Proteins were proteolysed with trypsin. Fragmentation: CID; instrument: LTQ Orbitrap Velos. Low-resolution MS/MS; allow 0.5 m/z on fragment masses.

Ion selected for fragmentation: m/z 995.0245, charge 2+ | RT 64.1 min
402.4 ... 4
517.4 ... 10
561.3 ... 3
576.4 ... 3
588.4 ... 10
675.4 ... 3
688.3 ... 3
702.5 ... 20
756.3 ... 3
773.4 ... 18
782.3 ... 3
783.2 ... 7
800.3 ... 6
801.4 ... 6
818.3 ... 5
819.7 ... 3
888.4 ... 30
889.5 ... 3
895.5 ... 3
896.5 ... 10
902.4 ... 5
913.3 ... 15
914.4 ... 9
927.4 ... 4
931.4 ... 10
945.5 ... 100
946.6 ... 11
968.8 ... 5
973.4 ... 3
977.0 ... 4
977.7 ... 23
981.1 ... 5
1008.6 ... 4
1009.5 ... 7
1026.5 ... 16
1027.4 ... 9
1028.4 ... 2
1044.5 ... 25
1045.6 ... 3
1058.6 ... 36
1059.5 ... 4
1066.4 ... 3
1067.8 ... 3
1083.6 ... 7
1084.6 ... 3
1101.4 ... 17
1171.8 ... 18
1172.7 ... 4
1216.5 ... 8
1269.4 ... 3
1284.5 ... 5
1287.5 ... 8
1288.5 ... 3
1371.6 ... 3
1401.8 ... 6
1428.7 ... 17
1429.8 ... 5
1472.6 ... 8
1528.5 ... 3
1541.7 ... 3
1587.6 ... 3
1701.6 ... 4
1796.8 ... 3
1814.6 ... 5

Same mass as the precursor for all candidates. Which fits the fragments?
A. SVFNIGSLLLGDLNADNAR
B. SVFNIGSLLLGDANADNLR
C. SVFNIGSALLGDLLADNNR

The answer is B, SVFNIGSLLLGDANADNLR. The matched b and y ions number 17 for A, 26 for B and 11 for C.

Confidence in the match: 0.99
Ion assignments: 402.4 -> y3 | 517.4 -> y4 | 561.3 -> b5 | 588.4 -> y5 | 688.3 -> b7-NH3 | 702.5 -> y6 | 756.3 -> y7-NH3 | 773.4 -> y7 | 800.3 -> b8-H2O | 818.3 -> b8 | 888.4 -> y8 | 889.5 -> y8 iso1 | 927.4 -> y9-H2O | 931.4 -> b9 | 945.5 -> y9 | 946.6 -> y9 iso1 | 1026.5 -> b10-H2O | 1027.4 -> b10-H2O iso1 | 1044.5 -> b10 | 1045.6 -> b10 iso1 | 1058.6 -> y10 | 1059.5 -> y10 iso1 | 1083.6 -> b11-H2O | 1101.4 -> b11 | 1171.8 -> y11 | 1172.7 -> y11 iso1 | 1216.5 -> b12 | 1287.5 -> b13 | 1288.5 -> b13 iso1 | 1371.6 -> y13 | 1401.8 -> b14 | 1428.7 -> y14 | 1429.8 -> y14 iso1 | 1541.7 -> y15 | 1587.6 -> b16 | 1796.8 -> b18-H2O